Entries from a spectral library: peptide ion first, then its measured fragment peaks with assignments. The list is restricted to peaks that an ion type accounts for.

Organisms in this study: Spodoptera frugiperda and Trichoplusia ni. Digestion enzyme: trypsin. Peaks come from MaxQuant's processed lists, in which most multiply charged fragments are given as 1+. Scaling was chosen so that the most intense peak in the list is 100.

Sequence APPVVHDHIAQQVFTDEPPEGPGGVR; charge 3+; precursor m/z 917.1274
120.081:5 (imm(F));
141.102:21 (a2);
169.097:15 (b2);
175.119:11 (y1);
197.129:4 (internal PV);
266.150:4 (b3);
342.129:3 (internal DEP);
464.288:3 (b5);
485.284:4 (y5);
542.305:16 (y6);
768.401:24 (y8);
848.429:4 (y9-NH3);
853.429:5 (b8);
865.453:100 (y9);
966.517:13 (b9);
976.484:5 (y10-H2O);
994.495:17 (y10);
1037.555:9 (b10);
1109.523:11 (y11);
1165.611:11 (b11);
1210.571:16 (y12);
1265.674:5 (a12);
1275.653:4 (b12-H2O);
1293.671:34 (b12);
1357.639:21 (y13);
1392.741:13 (b13);
2581.288:5 (y24)
Probability correct: 99%

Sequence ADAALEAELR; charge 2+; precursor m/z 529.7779
115.087:14 (internal AA-CO);
143.082:8 (internal AA);
157.133:10 (internal AL-CO);
158.092:10 (y1-NH3);
159.076:27 (a2);
175.119:40 (y1);
185.128:8 (internal AL);
187.071:70 (b2);
201.087:9 (internal EA);
215.139:8 (internal LE-CO);
230.113:9 (a3);
240.098:8 (b3-H2O);
243.132:9 (internal LE);
258.108:100 (b3);
271.176:13 (y2-NH3);
288.203:52 (y2);
301.151:12 (a4);
314.171:8 (internal ALE);
329.145:16 (b4);
417.246:9 (y3);
488.283:52 (y4);
599.319:9 (y5-H2O);
617.325:82 (y5);
730.409:89 (y6);
801.446:46 (y7);
872.483:26 (y8)
Probability correct: 99%

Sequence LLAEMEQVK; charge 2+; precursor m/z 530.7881
129.102:15 (y1-H2O);
130.086:8 (y1-NH3);
147.113:14 (y1);
157.134:6 (internal LA-CO);
173.092:6 (internal AE-CO);
185.129:5 (internal LA);
199.181:100 (a2);
200.140:4 (internal QV-CO);
201.087:14 (internal AE);
227.175:33 (b2);
228.134:4 (internal QV);
240.098:5 (internal EQ-H2O);
243.080:3 (internal EM-H2O);
246.181:8 (y2);
258.108:9 (internal EQ);
261.091:13 (internal EM);
298.213:3 (b3);
314.169:4 (internal LAE);
332.128:9 (internal AEM);
356.230:7 (y3-H2O);
357.213:10 (y3-NH3);
374.240:9 (y3);
389.147:18 (internal MEQ);
461.170:10 (internal AEME);
485.272:4 (y4-H2O);
503.283:9 (y4);
634.323:19 (y5);
745.350:4 (y6-H2O);
763.365:14 (y6);
834.402:53 (y7);
947.485:9 (y8)
Probability correct: 99%

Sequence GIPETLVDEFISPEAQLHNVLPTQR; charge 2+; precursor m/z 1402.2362
120.081:11 (imm(F));
175.119:22 (y1);
183.149:6 (internal IP-CO);
199.107:13 (internal PT);
211.144:7 (internal IP);
215.139:9 (internal TL);
227.102:36 (internal PE);
310.139:35 (internal PET-H2O);
328.150:44 (internal PET);
397.209:6 (b4);
426.198:5 (internal PEAQ);
441.236:26 (internal IPET);
470.260:6 (a5);
480.245:7 (b5-H2O);
483.270:5 (y4-H2O);
484.252:8 (y4-NH3);
498.256:10 (b5);
501.277:93 (y4);
540.304:20 (internal PETLV);
583.343:5 (a6);
593.333:8 (b6-H2O);
611.344:8 (b6);
614.362:37 (y5);
655.329:23 (internal PETLVD);
713.433:13 (y6);
827.473:27 (y7);
964.532:30 (y8);
1077.617:15 (y9);
1101.546:6 (b10);
1205.669:7 (y10);
1276.709:20 (y11);
1405.752:5 (y12);
1502.804:94 (y13);
1571.819:9 (y14-H2O);
1589.836:100 (y14);
1702.917:31 (y15);
1849.987:23 (y16);
1979.025:12 (y17);
2094.067:23 (y18);
2193.119:13 (y19);
2633.364:8 (y23)
Probability correct: 99%

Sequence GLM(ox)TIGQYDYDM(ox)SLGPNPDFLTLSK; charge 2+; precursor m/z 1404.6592
120.081:7 (imm(F));
129.102:18 (y1-H2O);
130.086:8 (y1-NH3);
136.076:9 (imm(Y));
143.118:9 (a2);
147.113:16 (y1);
171.113:17 (b2);
186.087:9 (internal GQ);
187.144:9 (internal TI-CO);
212.103:12 (internal PN);
213.087:12 (internal PD);
215.138:11 (internal TI);
216.134:12 (y2-H2O);
221.096:7 (internal M(ox)T-CO);
231.080:55 (internal M(ox)T-H2O);
234.145:54 (y2);
249.090:31 (internal M(ox)T);
254.150:14 (b3-CH4SO);
318.148:54 (b3);
344.163:11 (internal LM(ox)T-H2O);
347.229:31 (y3);
355.197:10 (b4-CH4SO);
360.155:18 (internal PDF);
362.171:10 (internal LM(ox)T);
391.200:7 (a4);
401.185:95 (b4-H2O);
419.196:53 (b4);
424.183:7 (internal PNPD);
448.276:72 (y4);
473.240:10 (internal PDFL);
514.271:48 (b5-H2O);
561.362:31 (y5);
574.290:10 (internal PDFLT);
687.371:7 (internal PDFLTL);
699.348:9 (b7-H2O);
708.430:43 (y6);
902.496:10 (y8-H2O);
920.508:99 (y8);
1131.601:42 (y10);
1170.613:13 (y11-H2O);
1188.625:100 (y11);
1301.704:18 (y12);
1388.746:20 (y13);
1471.773:8 (y14-CH4SO);
1586.806:11 (y15-CH4SO)
Probability correct: 99%